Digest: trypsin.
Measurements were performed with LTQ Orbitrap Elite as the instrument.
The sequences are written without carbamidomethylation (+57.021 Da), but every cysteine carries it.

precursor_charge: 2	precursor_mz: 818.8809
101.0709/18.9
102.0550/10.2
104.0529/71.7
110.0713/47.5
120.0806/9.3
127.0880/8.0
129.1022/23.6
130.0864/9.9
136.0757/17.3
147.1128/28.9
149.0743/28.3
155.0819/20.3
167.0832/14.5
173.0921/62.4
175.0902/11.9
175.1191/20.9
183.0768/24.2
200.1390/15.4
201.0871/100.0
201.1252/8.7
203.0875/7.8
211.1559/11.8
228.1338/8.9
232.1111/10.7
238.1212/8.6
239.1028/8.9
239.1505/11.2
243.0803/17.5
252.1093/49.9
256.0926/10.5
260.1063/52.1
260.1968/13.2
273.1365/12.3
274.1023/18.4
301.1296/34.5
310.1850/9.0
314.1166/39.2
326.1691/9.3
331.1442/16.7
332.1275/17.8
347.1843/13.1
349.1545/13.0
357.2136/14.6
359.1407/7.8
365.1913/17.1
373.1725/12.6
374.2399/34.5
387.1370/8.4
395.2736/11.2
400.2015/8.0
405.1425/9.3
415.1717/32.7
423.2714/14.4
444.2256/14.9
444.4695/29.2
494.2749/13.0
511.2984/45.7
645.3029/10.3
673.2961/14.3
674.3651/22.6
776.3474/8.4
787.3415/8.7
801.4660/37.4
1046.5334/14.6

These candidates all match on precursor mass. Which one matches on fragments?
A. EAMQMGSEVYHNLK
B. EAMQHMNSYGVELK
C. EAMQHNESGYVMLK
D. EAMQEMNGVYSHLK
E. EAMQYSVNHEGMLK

A. The counts of b and y ions that match are 8 for A, 4 for B, 4 for C, 4 for D and 4 for E.

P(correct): 99%
Fragment assignments:
mz,ion
201.0871,b2
104.0529,immonium M
173.0921,a2
260.1063,int(MQ)
252.1093,int(HN)
110.0713,immonium H
511.2984,y4
314.1166,b3-18
301.1296,int(YH)
374.2399,y3
415.1717,int(YHN)
147.1128,y1
183.0768,b2-18
129.1022,y1-18
674.3651,y5
101.0709,immonium Q
274.1023,int(GSE)
332.1275,b3
136.0757,immonium Y
365.1913,int(HNL)
331.1442,int(AMQ)
200.1390,int(NL-28)
1046.5334,y9
357.2136,y3-17
260.1968,y2
494.2749,y4-17
373.1725,int(GSEV)
273.1365,int(YH-28)
232.1111,int(MQ-28)
256.0926,int(GSE-18)
102.0550,a1
130.0864,y1-17
405.1425,int(MGSE)
228.1338,int(NL)